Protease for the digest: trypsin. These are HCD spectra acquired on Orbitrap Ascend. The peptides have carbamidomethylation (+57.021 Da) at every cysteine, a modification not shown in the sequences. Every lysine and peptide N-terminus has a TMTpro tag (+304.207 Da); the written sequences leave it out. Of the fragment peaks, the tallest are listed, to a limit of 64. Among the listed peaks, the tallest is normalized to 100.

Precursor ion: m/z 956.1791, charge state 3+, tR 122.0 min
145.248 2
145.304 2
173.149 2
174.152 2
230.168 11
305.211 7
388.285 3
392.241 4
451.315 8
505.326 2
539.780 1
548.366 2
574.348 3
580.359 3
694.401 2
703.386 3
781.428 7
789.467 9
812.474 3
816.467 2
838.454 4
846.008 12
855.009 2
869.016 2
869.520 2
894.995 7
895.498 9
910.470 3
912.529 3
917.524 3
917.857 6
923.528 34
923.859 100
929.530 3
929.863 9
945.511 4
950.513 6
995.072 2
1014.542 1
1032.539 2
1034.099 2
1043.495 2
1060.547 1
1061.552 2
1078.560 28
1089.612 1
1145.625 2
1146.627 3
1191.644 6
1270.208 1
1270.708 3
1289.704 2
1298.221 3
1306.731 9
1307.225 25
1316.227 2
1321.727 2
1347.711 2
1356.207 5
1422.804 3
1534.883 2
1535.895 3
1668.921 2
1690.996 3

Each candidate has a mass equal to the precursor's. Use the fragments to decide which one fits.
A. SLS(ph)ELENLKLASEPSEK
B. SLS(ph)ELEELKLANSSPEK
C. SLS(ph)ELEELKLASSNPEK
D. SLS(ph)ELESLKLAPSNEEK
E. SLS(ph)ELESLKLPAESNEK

Candidate E. b and y ions matched to peaks: 6 for A, 6 for B, 6 for C, 14 for D and 16 for E.

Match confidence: near certain, 99%
Annotation: 305.211: whole tag, 392.241: b1+, 451.315: y1+, 505.326: b2+, 539.780: y7++, 574.348: b3-H3PO4+, 580.359: y2+, 694.401: y3+, 703.386: b4-H3PO4+, 781.428: y4+, 789.467: b9-H3PO4++, 812.474: y9++, 816.467: b5-H3PO4+, 838.454: b9++, 846.008: b10-H3PO4++, 869.016: y10++, 869.520: y10++ iso1, 894.995: b10++, 895.498: b10++ iso1, 910.470: y5+, 912.529: y11++, 923.528: precursor-H3PO4+++, 923.859: precursor-H3PO4+++ iso1, 945.511: b6-H3PO4+, 950.513: precursor-NH3+++, 1032.539: b7-H3PO4+, 1043.495: b6+, 1060.547: y7-H2O+, 1061.552: y7-H2O+ iso1, 1078.560: y7+, 1089.612: y14-NH3++, 1145.625: b8-H3PO4+, 1146.627: b8-H3PO4+ iso1, 1191.644: y8+, 1690.996: b10-H3PO4+